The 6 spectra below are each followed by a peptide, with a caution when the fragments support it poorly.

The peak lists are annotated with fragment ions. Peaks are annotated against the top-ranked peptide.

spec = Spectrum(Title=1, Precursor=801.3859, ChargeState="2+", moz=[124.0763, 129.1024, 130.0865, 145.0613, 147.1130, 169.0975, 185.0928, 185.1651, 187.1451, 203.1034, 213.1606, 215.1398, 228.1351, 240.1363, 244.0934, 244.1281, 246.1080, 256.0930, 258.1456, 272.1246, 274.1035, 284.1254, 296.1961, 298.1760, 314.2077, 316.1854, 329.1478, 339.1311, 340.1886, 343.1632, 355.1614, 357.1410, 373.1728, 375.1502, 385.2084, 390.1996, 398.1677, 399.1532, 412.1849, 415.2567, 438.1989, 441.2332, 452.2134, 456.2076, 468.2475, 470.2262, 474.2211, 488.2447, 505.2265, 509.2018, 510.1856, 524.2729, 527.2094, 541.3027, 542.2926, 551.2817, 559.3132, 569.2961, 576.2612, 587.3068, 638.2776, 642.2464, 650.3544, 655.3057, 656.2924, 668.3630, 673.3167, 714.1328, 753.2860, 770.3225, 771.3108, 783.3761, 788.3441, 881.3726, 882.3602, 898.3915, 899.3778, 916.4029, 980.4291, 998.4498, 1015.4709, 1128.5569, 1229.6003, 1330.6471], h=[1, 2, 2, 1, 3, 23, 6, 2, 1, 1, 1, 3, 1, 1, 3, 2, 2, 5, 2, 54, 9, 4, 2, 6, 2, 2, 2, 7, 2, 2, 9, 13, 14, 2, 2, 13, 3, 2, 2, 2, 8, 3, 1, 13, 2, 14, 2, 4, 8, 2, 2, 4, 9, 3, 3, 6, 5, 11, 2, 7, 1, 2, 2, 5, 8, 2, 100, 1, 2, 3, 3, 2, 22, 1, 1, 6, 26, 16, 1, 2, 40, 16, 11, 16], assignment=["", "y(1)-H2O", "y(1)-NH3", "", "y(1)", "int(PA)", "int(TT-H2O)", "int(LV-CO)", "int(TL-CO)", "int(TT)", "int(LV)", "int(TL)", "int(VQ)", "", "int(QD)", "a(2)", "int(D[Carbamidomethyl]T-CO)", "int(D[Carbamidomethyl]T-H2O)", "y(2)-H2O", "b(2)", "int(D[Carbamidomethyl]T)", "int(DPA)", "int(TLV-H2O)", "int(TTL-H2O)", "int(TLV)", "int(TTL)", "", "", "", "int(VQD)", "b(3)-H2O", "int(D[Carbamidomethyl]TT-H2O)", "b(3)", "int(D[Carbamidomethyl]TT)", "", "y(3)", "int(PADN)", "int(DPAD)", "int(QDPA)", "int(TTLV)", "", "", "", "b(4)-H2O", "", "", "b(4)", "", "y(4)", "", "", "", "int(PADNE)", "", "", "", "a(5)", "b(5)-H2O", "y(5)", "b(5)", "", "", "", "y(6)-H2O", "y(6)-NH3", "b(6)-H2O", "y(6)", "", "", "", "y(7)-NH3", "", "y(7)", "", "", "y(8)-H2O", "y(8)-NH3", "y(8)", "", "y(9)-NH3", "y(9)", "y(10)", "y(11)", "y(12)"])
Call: VD[Carbamidomethyl]TTLVQDPADNEK, 50%; alternatively [Carbamidomethyl]-VDTTLVQDPADNEK, 20%

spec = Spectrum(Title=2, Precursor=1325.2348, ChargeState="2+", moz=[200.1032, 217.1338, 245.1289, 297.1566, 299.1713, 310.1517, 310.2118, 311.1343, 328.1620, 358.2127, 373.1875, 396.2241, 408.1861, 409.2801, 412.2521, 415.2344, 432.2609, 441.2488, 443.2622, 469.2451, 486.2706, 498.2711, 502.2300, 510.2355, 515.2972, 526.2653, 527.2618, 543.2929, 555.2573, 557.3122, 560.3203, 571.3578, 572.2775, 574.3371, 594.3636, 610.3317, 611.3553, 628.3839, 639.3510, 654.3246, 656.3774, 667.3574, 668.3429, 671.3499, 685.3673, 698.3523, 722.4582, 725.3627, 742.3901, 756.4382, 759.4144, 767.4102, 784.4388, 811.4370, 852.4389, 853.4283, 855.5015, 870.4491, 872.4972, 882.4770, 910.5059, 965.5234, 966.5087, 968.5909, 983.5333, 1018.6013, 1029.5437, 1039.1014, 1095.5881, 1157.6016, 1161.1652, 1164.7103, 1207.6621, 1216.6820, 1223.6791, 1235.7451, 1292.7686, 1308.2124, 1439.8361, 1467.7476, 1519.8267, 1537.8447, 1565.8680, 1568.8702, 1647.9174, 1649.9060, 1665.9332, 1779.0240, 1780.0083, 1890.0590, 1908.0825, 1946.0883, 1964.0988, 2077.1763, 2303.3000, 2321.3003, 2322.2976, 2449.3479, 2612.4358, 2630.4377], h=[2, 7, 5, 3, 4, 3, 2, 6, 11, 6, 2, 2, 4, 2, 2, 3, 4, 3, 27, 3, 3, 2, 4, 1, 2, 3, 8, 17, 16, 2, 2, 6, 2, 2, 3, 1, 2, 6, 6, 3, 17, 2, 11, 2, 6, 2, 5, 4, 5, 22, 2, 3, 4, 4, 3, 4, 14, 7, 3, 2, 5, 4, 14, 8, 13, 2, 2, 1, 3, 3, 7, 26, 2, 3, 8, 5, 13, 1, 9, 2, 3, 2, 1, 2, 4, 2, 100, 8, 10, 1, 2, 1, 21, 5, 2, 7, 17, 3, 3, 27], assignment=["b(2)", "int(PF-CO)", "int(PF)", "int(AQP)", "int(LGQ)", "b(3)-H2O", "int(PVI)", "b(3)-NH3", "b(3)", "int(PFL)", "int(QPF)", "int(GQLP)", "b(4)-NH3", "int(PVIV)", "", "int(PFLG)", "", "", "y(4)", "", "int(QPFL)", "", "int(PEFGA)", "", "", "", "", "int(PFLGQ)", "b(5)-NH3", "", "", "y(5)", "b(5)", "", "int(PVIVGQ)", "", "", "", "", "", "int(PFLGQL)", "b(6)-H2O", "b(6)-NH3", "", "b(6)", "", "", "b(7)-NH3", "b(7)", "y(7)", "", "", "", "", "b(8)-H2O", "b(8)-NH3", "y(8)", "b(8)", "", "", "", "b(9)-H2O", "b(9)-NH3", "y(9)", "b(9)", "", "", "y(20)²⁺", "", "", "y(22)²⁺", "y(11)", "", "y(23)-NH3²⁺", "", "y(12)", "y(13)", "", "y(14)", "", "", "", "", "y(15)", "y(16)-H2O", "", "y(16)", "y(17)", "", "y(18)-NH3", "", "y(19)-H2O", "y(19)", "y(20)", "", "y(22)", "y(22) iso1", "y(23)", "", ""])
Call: QAQPFLGQLPEFGAPVIVGQKPAQK as its M+1 isotope, 99%

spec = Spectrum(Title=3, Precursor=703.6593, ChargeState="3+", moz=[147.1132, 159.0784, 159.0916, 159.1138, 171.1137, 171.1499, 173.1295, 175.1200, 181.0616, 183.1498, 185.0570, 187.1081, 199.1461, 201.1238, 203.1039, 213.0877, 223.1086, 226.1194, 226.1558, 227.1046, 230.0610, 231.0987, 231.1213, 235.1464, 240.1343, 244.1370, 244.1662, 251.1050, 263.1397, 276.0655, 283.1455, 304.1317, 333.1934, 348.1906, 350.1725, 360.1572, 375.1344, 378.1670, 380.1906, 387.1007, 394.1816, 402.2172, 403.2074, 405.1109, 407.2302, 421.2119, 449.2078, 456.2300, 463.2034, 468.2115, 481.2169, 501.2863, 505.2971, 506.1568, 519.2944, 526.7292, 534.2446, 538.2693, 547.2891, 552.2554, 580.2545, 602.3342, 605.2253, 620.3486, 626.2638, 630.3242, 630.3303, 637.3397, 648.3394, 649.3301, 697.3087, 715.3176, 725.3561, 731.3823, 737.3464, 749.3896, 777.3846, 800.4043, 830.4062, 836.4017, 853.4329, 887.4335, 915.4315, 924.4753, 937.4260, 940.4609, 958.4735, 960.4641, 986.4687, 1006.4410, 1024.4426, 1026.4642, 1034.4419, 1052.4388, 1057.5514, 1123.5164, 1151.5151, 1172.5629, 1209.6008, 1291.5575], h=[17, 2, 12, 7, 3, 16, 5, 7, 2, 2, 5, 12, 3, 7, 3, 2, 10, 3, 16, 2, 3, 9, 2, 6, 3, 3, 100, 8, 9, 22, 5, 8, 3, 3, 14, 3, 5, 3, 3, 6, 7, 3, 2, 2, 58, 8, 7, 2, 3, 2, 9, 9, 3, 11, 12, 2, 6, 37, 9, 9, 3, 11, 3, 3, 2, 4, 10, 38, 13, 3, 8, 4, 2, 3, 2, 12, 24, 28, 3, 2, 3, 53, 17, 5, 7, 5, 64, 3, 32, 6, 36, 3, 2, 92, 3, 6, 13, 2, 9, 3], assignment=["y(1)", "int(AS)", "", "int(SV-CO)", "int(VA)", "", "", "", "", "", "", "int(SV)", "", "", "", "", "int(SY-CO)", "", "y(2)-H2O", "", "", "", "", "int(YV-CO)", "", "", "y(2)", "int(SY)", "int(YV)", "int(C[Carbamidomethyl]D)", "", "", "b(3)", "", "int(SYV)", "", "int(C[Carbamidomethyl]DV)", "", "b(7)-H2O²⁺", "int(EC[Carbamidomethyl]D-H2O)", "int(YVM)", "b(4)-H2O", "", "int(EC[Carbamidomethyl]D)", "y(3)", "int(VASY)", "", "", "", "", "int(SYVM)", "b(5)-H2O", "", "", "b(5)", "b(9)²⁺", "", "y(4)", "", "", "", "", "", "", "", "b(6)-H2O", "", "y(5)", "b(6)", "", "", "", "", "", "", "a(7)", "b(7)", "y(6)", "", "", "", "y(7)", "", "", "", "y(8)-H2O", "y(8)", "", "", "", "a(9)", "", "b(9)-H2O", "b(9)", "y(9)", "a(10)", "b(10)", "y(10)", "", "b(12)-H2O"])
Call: KFGSVT[Formyl]EC[Carbamidomethyl]DVASYVMYPK, 85%

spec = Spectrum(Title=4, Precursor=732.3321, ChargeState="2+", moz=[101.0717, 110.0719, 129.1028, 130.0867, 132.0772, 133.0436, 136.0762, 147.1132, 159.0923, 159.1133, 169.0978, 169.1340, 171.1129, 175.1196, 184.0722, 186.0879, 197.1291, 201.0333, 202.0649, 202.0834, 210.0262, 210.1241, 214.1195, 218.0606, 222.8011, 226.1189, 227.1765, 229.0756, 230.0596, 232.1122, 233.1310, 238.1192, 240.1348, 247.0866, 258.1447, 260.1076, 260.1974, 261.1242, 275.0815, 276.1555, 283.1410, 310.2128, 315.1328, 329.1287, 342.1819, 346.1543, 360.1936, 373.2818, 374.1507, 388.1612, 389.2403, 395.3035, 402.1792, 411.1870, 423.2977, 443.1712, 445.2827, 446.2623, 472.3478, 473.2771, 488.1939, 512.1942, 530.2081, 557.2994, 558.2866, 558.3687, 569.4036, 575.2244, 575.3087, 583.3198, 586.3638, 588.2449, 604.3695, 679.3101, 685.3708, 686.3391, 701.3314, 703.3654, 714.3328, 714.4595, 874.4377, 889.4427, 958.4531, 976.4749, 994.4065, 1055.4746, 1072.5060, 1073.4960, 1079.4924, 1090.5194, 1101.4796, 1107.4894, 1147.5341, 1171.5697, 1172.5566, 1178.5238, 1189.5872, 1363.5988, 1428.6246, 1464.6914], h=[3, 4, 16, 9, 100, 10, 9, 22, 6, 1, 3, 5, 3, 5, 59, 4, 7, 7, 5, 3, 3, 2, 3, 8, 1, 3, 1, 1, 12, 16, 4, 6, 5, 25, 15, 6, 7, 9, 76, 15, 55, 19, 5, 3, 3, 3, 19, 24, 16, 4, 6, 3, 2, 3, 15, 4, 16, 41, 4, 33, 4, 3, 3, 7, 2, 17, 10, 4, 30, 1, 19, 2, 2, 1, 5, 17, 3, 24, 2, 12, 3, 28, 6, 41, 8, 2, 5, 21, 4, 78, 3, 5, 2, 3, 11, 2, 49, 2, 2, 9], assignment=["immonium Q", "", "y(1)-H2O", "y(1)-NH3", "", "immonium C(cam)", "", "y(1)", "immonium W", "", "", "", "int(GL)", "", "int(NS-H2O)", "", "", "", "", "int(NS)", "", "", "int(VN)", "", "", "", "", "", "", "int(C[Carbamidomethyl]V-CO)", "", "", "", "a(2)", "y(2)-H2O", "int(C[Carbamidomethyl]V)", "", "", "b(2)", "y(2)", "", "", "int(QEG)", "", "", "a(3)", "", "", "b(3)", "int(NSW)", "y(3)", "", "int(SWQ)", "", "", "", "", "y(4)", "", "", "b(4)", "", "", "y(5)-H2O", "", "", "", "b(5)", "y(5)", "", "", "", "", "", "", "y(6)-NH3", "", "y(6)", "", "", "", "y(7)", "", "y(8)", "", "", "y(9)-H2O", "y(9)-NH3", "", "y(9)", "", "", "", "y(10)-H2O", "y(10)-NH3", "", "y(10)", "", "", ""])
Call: [Carbamidomethyl]-GC[Carbamidomethyl]VNSWQEGLEK, 85%

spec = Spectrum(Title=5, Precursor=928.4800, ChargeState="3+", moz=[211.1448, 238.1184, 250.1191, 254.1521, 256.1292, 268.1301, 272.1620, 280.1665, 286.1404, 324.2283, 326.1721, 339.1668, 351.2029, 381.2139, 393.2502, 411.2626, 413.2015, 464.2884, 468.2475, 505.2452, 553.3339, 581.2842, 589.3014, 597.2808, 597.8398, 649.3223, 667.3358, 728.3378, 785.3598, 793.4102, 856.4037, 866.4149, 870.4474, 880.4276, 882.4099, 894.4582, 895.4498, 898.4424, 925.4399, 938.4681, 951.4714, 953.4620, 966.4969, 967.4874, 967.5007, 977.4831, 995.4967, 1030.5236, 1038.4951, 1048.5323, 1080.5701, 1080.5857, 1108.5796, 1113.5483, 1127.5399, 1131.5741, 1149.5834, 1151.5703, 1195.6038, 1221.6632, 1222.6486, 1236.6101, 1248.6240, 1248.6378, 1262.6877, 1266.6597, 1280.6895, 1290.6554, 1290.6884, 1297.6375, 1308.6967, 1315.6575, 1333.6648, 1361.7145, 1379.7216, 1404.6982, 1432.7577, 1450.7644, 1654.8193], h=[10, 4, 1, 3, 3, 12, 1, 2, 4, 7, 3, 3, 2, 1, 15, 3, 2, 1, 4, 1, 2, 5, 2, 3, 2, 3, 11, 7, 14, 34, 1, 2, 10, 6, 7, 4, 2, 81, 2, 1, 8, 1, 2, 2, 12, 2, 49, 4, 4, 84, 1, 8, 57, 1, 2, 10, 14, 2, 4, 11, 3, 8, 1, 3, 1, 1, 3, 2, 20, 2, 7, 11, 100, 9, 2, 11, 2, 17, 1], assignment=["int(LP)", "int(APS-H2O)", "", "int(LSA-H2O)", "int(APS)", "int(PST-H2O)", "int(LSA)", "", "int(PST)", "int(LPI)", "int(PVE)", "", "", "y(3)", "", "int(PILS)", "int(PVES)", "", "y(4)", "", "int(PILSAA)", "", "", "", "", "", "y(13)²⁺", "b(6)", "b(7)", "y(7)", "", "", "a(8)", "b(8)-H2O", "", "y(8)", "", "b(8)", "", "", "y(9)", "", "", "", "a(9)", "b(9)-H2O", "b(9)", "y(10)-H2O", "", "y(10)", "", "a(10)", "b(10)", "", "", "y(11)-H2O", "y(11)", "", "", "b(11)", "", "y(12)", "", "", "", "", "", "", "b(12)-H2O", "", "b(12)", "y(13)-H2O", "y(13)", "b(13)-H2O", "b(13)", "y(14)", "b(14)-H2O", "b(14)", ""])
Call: LGH[Carbamidomethyl]SEFGLPILSAAPSTPGTPVESSFK, 30%; alternatively [Carbamidomethyl]-LGHSEFGLPILSAAPSTPGTPVESSFK, 25%; alternatively LGHSE[Carbamidomethyl]FGLPILSAAPSTPGTPVESSFK, 15%

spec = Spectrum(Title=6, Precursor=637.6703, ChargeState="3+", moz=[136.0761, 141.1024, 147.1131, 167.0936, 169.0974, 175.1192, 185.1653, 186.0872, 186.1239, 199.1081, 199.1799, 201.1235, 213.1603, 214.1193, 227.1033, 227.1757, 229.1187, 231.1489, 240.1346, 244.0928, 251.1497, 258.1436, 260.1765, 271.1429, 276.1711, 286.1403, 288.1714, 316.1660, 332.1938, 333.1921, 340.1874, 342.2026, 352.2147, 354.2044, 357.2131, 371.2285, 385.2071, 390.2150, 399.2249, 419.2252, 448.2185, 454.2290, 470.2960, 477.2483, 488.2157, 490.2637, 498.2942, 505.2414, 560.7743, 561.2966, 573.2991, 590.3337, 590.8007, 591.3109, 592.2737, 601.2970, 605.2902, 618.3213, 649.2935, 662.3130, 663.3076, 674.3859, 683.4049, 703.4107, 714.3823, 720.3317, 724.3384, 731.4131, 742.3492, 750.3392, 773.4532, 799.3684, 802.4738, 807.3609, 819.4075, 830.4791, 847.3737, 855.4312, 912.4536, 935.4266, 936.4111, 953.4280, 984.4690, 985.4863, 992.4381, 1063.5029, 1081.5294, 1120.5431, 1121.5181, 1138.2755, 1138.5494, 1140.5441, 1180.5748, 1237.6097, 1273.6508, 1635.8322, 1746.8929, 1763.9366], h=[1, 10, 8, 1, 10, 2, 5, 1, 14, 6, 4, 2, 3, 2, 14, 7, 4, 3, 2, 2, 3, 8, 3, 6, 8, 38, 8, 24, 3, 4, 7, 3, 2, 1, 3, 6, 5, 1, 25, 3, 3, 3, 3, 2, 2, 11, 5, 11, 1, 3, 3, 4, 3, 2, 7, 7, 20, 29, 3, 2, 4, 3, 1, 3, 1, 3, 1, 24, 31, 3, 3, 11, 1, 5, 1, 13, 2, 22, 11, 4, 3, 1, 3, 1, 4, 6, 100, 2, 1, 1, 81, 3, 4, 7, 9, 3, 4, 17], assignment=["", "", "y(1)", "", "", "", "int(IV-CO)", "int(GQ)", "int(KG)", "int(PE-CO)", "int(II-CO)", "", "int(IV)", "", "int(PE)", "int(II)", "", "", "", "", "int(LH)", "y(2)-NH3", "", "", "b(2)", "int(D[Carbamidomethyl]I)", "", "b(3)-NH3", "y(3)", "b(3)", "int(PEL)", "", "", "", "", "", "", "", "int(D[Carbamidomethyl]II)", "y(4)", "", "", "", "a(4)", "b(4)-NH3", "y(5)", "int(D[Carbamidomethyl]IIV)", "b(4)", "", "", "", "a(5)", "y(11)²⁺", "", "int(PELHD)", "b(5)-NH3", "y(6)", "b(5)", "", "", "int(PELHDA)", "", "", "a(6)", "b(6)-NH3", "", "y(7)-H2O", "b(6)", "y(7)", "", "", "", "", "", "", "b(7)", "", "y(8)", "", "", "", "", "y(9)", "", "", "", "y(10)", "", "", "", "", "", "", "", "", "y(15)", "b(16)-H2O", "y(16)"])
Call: FKGD[Carbamidomethyl]IIVPELHDASGQK, 35%; alternatively [Carbamidomethyl]-FKGDIIVPELHDASGQK, 20%; alternatively FK[Carbamidomethyl]GDIIVPELHDASGQK, 20%

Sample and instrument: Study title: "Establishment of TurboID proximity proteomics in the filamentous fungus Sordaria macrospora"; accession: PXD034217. Organism: Sordaria macrospora. Protease for the digest: trypsin. Instrument | Q Exactive HF. Multiply charged fragments may be listed at their singly charged m/z, since the data were charge-deconvoluted.